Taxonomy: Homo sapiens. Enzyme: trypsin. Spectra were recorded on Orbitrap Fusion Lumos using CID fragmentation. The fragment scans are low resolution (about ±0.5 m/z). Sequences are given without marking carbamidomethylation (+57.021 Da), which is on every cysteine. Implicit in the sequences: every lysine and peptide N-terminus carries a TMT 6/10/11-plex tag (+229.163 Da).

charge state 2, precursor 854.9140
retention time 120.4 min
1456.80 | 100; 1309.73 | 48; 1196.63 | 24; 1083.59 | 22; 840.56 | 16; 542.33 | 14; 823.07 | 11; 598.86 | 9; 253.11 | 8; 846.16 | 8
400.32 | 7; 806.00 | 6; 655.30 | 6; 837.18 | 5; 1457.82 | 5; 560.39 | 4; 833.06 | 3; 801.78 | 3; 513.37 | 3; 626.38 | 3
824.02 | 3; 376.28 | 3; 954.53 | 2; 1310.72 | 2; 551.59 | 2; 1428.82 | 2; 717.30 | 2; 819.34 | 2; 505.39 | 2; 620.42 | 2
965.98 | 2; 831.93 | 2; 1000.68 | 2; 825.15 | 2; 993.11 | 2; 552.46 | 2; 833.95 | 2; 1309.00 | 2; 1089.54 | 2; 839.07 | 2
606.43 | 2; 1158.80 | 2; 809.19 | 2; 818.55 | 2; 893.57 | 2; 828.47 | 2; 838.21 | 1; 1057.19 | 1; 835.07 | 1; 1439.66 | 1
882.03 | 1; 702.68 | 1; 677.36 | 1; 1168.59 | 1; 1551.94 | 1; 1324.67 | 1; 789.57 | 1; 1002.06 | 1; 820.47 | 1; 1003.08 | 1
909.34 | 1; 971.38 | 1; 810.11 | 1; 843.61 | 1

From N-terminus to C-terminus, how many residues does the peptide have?
12 amino acid residues.

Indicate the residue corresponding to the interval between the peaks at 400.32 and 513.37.
The observed gap, 113.05, agrees with the residue mass of leucine or isoleucine (L/I), 113.08.

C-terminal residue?
Histidine [H].

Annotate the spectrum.
253.11 y2, 400.32 y3, 513.37 y4, 626.38 y5, 620.42 b3, 840.56 b5, 954.53 b6, 1083.59 b7, 1196.63 b8, 1309.73 b9, 1456.80 b10, 1428.82 a10, 846.16 p-H2O 2+, 1310.72 b9 M+1, 1457.82 b10 M+1

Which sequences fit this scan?
TCEGYNEIIFPH [secure]

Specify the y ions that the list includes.
y2, y3, y4 and y5.

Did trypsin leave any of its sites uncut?
No, none.

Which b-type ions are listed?
b3, b5, b6, b7, b8, b9 and b10.